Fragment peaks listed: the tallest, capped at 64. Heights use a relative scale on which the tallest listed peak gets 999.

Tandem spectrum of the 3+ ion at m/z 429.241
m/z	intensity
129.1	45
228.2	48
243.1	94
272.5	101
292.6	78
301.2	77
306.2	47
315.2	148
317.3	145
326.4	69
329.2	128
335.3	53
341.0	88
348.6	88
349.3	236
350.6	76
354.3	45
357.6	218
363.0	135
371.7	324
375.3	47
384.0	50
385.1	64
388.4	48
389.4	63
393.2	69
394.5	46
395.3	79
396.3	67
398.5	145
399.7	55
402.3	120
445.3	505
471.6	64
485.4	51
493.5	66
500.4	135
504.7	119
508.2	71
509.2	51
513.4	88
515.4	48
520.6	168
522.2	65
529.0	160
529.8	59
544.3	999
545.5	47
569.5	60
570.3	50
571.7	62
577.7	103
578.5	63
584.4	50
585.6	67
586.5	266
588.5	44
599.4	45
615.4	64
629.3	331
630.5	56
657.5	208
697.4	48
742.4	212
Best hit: GK[Carbamidomethyl]EQELVQAVK (tentative, 50%) / [Carbamidomethyl]-GKEQELVQAVK (speculative, 35%)
Observed mass: 1284.701 Da
Matched peaks, taking the likeliest candidate: 129.1 = y1-18 | 228.2 = y2-18 | 243.1 = b2 | 315.2 = b5^2+ | 317.3 = y3 | 329.2 = y6^2+ | 371.7 = b6^2+ | 445.3 = y4 | 485.4 = b8^2+ | 500.4 = b4 | 513.4 = y9-18^2+ | 544.3 = y5 | 545.5 = y5 isotope | 629.3 = b5 | 630.5 = b5 isotope | 657.5 = y6 | 742.4 = b6

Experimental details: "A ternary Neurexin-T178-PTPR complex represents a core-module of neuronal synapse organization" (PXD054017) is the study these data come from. Organisms in this study: Mus musculus and Rattus norvegicus. Multi-epitope affinity purifications with many antibodies against synaptic proteins, using solubilized mouse brain membranes, were analysed by label-free MS to map trans-synaptic protein networks; IgG and target-knockout APs serve as negative controls. Knockdown of the tetraspanin T178B in cultured neurons tested its role in the Neurexin-T178-PTPR core module. Sample details: material: brain membrane fraction; treatment: affinity purification with anti-RTN4R; method: Orbitrap Elite, CID top10. The proteins had been digested by trypsin. Fragment tolerance: 0.5 m/z.